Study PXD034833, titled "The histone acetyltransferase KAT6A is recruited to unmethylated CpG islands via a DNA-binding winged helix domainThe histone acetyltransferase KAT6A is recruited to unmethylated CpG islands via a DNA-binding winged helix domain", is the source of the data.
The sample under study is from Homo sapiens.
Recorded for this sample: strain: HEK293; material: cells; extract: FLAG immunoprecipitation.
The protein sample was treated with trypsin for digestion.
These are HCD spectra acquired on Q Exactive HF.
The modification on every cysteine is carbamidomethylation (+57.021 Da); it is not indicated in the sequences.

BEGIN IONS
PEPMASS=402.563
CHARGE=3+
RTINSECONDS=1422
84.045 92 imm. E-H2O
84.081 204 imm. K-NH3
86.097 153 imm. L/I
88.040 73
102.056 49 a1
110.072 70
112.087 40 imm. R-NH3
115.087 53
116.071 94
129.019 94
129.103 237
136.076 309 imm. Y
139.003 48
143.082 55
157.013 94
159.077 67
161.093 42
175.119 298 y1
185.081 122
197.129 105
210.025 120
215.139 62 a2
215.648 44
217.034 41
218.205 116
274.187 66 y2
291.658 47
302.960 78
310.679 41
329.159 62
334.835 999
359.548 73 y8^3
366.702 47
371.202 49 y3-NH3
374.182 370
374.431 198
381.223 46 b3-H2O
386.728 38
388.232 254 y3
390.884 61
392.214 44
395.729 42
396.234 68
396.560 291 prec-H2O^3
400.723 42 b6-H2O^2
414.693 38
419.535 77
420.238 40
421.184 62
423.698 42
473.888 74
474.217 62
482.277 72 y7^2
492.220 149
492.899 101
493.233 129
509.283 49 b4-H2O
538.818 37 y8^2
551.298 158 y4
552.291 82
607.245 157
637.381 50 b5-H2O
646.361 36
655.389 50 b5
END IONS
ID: ELRQKYNVR (confidence 99%)
Mods: none | Elemental formula: C52H88N18O15 | Intensity explained: 35% | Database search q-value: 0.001